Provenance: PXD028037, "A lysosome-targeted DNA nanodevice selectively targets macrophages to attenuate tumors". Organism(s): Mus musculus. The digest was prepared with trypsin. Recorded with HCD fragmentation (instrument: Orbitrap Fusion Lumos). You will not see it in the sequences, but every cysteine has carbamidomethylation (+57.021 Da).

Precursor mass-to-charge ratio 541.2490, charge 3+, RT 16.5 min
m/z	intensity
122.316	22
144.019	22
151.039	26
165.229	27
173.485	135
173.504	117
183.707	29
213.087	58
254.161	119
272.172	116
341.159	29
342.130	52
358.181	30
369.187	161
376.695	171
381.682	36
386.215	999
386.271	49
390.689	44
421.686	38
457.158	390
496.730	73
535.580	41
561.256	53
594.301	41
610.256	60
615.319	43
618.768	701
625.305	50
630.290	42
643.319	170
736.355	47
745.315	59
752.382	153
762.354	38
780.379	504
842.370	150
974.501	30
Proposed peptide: NSRPSTHPDEDPRN - confident
Modified residues: none; Elemental formula: C64H100N24O26; Monoisotopic mass: 1620.7241 Da; Explained intensity: 83%; Protein: BRISC complex subunit Abraxas 2 (Abraxas2, Q3TCJ1); Organism: Mus musculus; Measured neutral mass: 1620.725 Da; Specificity: one end was not made by the enzyme; Residues whose order the peaks leave open: N1-R3, P4-T6, P12-N14
Ions assigned: y3 at 386.215, y5 at 630.290, y6 at 745.315, y7 at 842.370, y7++ at 421.686, b3 at 358.181, b6 at 643.319, b7 at 780.379, b7++ at 390.689, b9++ at 496.730, b10++ at 561.256, b11++ at 618.768, y3-NH3 at 369.187, b3-NH3 at 341.159, b6-H2O at 625.305, b7-H2O at 762.354, b7-H2O++ at 381.682, b11-NH3++ at 610.256, a6 at 615.319, a7 at 752.382, parent-NH3+++ at 535.580, internal-PD at 213.087, internal-RP at 254.161, internal-PDE at 342.130, internal-PDED at 457.158